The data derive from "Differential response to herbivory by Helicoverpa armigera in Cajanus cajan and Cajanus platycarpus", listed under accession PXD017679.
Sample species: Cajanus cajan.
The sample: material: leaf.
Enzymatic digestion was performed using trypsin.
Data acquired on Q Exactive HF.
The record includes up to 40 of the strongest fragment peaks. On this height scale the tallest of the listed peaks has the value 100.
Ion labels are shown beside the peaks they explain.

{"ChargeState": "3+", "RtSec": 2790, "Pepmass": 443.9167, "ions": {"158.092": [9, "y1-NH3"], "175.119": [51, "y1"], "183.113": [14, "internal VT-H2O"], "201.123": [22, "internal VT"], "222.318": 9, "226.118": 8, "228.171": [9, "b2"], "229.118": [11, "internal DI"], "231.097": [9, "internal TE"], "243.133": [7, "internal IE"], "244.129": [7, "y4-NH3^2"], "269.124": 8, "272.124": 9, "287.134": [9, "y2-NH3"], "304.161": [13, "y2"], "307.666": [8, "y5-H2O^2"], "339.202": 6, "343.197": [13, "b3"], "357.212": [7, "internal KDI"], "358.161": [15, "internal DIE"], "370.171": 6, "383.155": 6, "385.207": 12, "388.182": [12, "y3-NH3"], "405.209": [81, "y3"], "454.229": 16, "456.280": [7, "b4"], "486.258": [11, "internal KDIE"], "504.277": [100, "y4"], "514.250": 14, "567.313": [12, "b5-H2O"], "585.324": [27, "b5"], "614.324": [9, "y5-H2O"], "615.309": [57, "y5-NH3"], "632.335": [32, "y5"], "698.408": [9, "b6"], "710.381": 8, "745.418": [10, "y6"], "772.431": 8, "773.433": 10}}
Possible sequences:
1. VKDIELQVTER (confidence 0.99)
PTMs: none; Calculated monoisotopic mass: 1328.7300 Da; Error: -1.3 ppm; Bonds covered: 9 of 10; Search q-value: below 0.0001; Protein match: ATP-dependent Clp protease ATP-binding subunit clpA isogeny (KK1_040720, A0A151R688); Protein positions: 827-837; Measured neutral mass: 1328.728 Da